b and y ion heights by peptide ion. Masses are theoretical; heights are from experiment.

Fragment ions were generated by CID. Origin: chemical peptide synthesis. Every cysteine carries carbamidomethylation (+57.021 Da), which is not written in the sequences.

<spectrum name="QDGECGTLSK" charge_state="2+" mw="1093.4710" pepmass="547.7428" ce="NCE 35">
<mass_to_charge>234.145 244.093 253.153 301.114 333.168 347.229 397.689 426.200 430.157 448.277 483.713 505.298 590.188 647.209 665.329 748.257 794.371 851.393 861.341 948.373 966.420</mass_to_charge>
<height>0.34 0.29 0.02 0.07 0.10 0.44 0.08 0.16 0.27 0.23 0.26 1.00 0.15 0.18 0.82 0.35 0.04 0.35 0.04 0.21 0.49</height>
<assignment>"y2" "b2" "y5++" "b3" "y6++" "y3" "y7++" "y8++" "b4" "y4" "y9++" "y5" "b5" "b6" "y6" "b7" "y7" "y8" "b8" "b9" "y9"</assignment>
</spectrum>

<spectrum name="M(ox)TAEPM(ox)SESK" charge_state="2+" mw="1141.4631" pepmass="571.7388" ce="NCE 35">
<mass_to_charge>234.145 249.090 299.131 320.127 363.187 447.697 449.170 450.219 498.221 546.223 597.255 693.258 694.308 780.290 823.350 894.387 909.333 995.435 996.365</mass_to_charge>
<height>0.04 0.26 0.01 0.06 0.01 0.02 0.41 0.08 0.08 0.02 0.01 0.02 1.00 0.01 0.16 0.19 0.05 0.05 0.20</height>
<assignment>"y2" "b2" "y5++" "b3" "y3" "y8++" "b4" "y4" "y9++" "b5" "y5" "b6" "y6" "b7" "y7" "y8" "b8" "y9" "b9"</assignment>
</spectrum>

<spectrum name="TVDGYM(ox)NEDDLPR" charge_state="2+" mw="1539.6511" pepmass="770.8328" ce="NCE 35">
<mass_to_charge>272.172 316.150 373.172 385.256 500.283 503.219 536.235 584.751 613.261 615.310 670.775 683.271 720.309 744.352 797.313 858.395 926.356 1005.431 1041.383 1156.410 1168.494 1225.515 1269.494 1340.542 1366.547 1439.611</mass_to_charge>
<height>0.28 0.02 0.01 0.15 0.08 0.02 0.01 0.03 0.03 0.13 1.00 0.02 0.04 0.09 0.01 0.19 0.02 0.19 0.04 0.09 0.05 0.08 0.08 0.19 0.01 0.01</height>
<assignment>"y2" "b3" "b4" "y3" "y4" "y8++" "b5" "y9++" "y10++" "y5" "y11++" "b6" "y12++" "y6" "b7" "y7" "b8" "y8" "b9" "b10" "y9" "y10" "b11" "y11" "b12" "y12"</assignment>
</spectrum>

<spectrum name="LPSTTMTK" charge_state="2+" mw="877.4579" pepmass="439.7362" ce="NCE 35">
<mass_to_charge>147.113 211.144 240.628 248.160 291.152 298.176 334.668 379.201 383.194 480.249 500.271 581.296 631.312 668.328 732.360 765.381</mass_to_charge>
<height>0.02 0.13 0.01 0.01 0.01 0.02 0.01 0.01 1.00 0.03 0.01 0.04 0.01 0.45 0.02 0.28</height>
<assignment>"y1" "b2" "y4++" "y2" "y5++" "b3" "y6++" "y3" "y7++" "y4" "b5" "y5" "b6" "y6" "b7" "y7"</assignment>
</spectrum>

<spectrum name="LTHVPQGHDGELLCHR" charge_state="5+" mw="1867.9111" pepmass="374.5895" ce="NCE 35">
<mass_to_charge>156.593 158.074 175.119 176.603 215.139 226.137 233.464 236.608 276.478 290.824 293.150 312.178 329.167 333.827 348.174 349.692 352.198 379.514 391.188 398.521 428.883 435.733 441.207 442.724 451.266 466.577 472.209 473.558 493.246 500.237 506.581 548.319 552.267 565.607 568.767 585.293 586.278 597.278 642.820 661.307 676.378 698.377 699.362 709.833 733.399 759.368 827.419 884.441 1136.527</mass_to_charge>
<height>0.01 0.03 0.27 0.02 0.02 0.08 0.03 0.06 0.02 0.09 0.06 0.13 0.11 0.03 0.05 0.12 0.37 0.01 0.04 0.11 0.06 0.40 0.09 1.00 0.09 0.03 0.25 0.76 0.01 0.15 0.18 0.02 0.02 0.06 0.02 0.06 0.27 0.08 0.12 0.01 0.01 0.01 0.01 0.01 0.01 0.01 0.01 0.01 0.01</height>
<assignment>"y2++" "y3+++" "y1" "b3++" "b2" "b4++" "y5+++" "y3++" "y6+++" "b8+++" "y4++" "y2" "b9+++" "y8+++" "b10+++" "y5++" "b3" "y9+++" "b11+++" "y10+++" "b12+++" "b8++" "y11+++" "y7++" "b4" "b13+++" "y3" "y12+++" "b9++" "y8++" "y13+++" "b5" "y14+++" "b15+++" "y9++" "y4" "b11++" "y10++" "b12++" "y11++" "b6" "y5" "b13++" "y12++" "b7" "y13++" "y6" "y7" "y9"</assignment>
</spectrum>

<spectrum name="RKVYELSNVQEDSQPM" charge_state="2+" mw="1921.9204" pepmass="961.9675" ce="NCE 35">
<mass_to_charge>384.272 462.202 495.772 545.306 547.335 577.229 609.336 673.857 676.378 706.271 731.370 774.886 789.462 834.330 838.916 876.494 887.442 933.398 990.537 1047.441 1089.605 1134.473 1217.664 1247.557 1346.706 1376.600 1461.733 1539.663 1548.765 1638.732 1676.824</mass_to_charge>
<height>0.02 0.01 0.01 0.22 0.03 0.01 0.01 0.04 0.09 0.02 0.15 0.10 0.15 0.04 1.00 0.05 0.05 0.04 0.06 0.01 0.20 0.03 0.08 0.01 0.07 0.02 0.19 0.01 0.06 0.01 0.24</height>
<assignment>"b3" "y4" "b8++" "b9++" "b4" "y5" "b10++" "b11++" "b5" "y6" "b12++" "b13++" "b6" "y7" "b14++" "b7" "b15++" "y8" "b8" "y9" "b9" "y10" "b10" "y11" "b11" "y12" "b12" "y13" "b13" "y14" "b14"</assignment>
</spectrum>

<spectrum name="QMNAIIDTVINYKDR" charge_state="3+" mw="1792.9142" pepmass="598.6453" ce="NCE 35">
<mass_to_charge>175.119 209.624 260.106 290.146 291.156 348.177 374.149 404.719 418.241 445.186 454.253 504.777 558.270 562.291 581.304 618.833 671.354 675.375 695.347 710.893 767.915 786.381 808.431 810.409 833.435 887.429 907.500 986.498 1008.547 1099.582 1123.574 1236.658</mass_to_charge>
<height>0.01 0.01 0.01 0.01 0.01 0.02 0.01 0.05 0.02 0.01 0.02 0.10 0.01 0.15 0.05 1.00 0.01 0.63 0.05 0.11 0.33 0.01 0.05 0.02 0.03 0.01 0.01 0.01 0.01 0.01 0.01 0.01</height>
<assignment>"y1" "y3++" "b2" "y2" "y4++" "y5++" "b3" "y6++" "y3" "b4" "y7++" "y8++" "b5" "y9++" "y4" "y10++" "b6" "y11++" "y5" "y12++" "y13++" "b7" "y6" "b14++" "y14++" "b8" "y7" "b9" "y8" "b10" "y9" "y10"</assignment>
</spectrum>

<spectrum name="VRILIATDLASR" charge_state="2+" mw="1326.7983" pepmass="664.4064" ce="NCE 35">
<mass_to_charge>256.177 262.151 333.188 367.196 369.261 384.261 446.272 480.280 482.345 498.316 561.299 577.351 595.429 614.872 666.466 733.384 767.514 846.468 882.541 959.552 995.625 1066.662 1072.636 1153.694 1228.737</mass_to_charge>
<height>0.06 0.01 0.03 0.01 0.03 0.01 0.85 0.02 0.05 0.01 0.05 0.01 0.06 0.06 0.01 0.19 0.03 0.14 1.00 0.13 0.07 0.10 0.27 0.10 0.01</height>
<assignment>"b2" "y2" "y3" "y7++" "b3" "b7++" "y4" "y9++" "b4" "b9++" "y5" "b11++" "b5" "y11++" "b6" "y7" "b7" "y8" "b8" "y9" "b9" "b10" "y10" "b11" "y11"</assignment>
</spectrum>

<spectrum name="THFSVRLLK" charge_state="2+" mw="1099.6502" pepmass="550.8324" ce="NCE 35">
<mass_to_charge>237.111 239.114 260.197 265.195 358.245 364.696 373.281 386.182 421.238 431.779 473.214 477.780 500.309 529.382 572.283 628.450 715.482 728.384 841.468 862.551 954.552 999.610</mass_to_charge>
<height>0.01 0.42 0.17 0.01 0.01 0.04 0.03 0.24 0.14 0.02 0.03 0.29 0.27 0.19 0.05 0.07 0.36 0.03 0.36 1.00 0.33 0.01</height>
<assignment>"b4++" "b2" "y2" "y4++" "y6++" "b6++" "y3" "b3" "b7++" "y7++" "b4" "b8++" "y8++" "y4" "b5" "y5" "y6" "b6" "b7" "y7" "b8" "y8"</assignment>
</spectrum>

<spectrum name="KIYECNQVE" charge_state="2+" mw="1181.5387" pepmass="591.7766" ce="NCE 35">
<mass_to_charge>242.186 247.129 375.187 404.687 405.250 468.716 489.230 518.250 534.292 649.261 694.323 778.304 808.366 936.424 941.367 1035.493 1054.451</mass_to_charge>
<height>0.02 0.19 0.02 0.01 0.16 0.62 0.09 1.00 0.19 0.13 0.13 0.16 0.08 0.74 0.08 0.77 0.01</height>
<assignment>"b2" "y2" "y3" "b6++" "b3" "b7++" "y4" "b8++" "b4" "y5" "b5" "y6" "b6" "b7" "y7" "b8" "y8"</assignment>
</spectrum>

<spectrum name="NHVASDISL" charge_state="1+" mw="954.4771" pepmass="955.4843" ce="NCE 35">
<mass_to_charge>332.218 351.178 422.215 447.245 509.247 534.277 605.314 624.274 704.383 737.358 824.390 841.441</mass_to_charge>
<height>0.01 0.14 0.09 0.01 0.04 0.01 0.01 0.33 0.07 1.00 0.32 0.04</height>
<assignment>"y3" "b3" "b4" "y4" "b5" "y5" "y6" "b6" "y7" "b7" "b8" "y8"</assignment>
</spectrum>

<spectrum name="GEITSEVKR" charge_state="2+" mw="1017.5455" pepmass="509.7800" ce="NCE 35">
<mass_to_charge>175.119 187.071 266.166 300.155 303.214 309.682 360.206 401.203 402.282 416.748 422.724 481.269 488.235 531.325 617.278 618.357 716.346 719.405 832.489 844.441 961.531</mass_to_charge>
<height>0.08 0.13 0.01 0.11 0.07 0.06 0.31 0.14 0.22 1.00 0.01 0.09 0.05 0.20 0.03 0.71 0.04 0.95 0.19 0.01 0.01</height>
<assignment>"y1" "b2" "y4++" "b3" "y2" "y5++" "y6++" "b4" "y3" "y7++" "b8++" "y8++" "b5" "y4" "b6" "y5" "b7" "y6" "y7" "b8" "y8"</assignment>
</spectrum>

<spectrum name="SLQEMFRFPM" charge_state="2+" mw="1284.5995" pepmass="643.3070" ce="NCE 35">
<mass_to_charge>201.123 247.111 329.182 349.178 394.180 458.225 479.220 520.255 543.249 550.281 568.781 589.265 697.349 736.333 828.390 892.435 957.432 1039.503 1085.491</mass_to_charge>
<height>0.03 0.54 0.04 0.01 0.26 0.08 0.02 0.05 0.37 0.30 0.14 0.18 0.44 0.12 0.14 0.28 0.13 1.00 0.04</height>
<assignment>"b2" "y2" "b3" "y5++" "y3" "b4" "y7++" "b8++" "y8++" "y4" "b9++" "b5" "y5" "b6" "y6" "b7" "y7" "b8" "y8"</assignment>
</spectrum>